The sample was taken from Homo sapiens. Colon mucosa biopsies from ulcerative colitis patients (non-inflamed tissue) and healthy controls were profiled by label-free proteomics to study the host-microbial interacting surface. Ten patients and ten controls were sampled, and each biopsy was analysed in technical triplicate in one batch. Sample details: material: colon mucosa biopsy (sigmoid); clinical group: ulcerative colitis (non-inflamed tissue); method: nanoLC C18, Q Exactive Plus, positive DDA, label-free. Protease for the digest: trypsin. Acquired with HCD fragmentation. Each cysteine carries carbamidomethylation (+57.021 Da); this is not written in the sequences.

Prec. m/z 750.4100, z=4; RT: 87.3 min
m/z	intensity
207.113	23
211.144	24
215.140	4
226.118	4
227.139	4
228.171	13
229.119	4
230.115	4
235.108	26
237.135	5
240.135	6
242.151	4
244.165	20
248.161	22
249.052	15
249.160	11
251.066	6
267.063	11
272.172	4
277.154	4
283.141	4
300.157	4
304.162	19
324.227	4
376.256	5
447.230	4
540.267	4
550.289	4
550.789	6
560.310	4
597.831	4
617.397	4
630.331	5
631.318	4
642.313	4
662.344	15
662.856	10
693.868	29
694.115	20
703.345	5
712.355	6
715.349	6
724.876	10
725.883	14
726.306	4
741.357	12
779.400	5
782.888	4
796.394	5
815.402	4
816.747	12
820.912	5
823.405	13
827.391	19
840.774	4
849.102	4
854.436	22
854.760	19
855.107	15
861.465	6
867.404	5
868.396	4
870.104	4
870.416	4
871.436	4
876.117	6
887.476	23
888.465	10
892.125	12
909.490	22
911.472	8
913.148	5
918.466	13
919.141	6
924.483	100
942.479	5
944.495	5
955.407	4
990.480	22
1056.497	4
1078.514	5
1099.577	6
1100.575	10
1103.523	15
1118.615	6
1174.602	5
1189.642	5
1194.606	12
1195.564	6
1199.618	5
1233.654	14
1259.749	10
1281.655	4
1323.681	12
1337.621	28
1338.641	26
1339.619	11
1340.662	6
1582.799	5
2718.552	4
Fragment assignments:
211.144: b2-NH3
228.171: b2
248.161: y2
324.227: internal-PLL
376.256: y3
617.397: y5
724.876: y12++
816.747: y20+++
854.436: y21+++
861.465: y7
892.125: y22+++
924.483: y23+++
1118.615: y9
1189.642: y10
ID: VKPLLQVTRQEEEMQAKEDELQKTK - fairly high
Monoisotopic mass: 2997.5805 Da; Error: +10.1 ppm; Explained intensity: 24%; Protein: Myosin-11 (MYH11, P35749); Residues: 841-865; Organism: Homo sapiens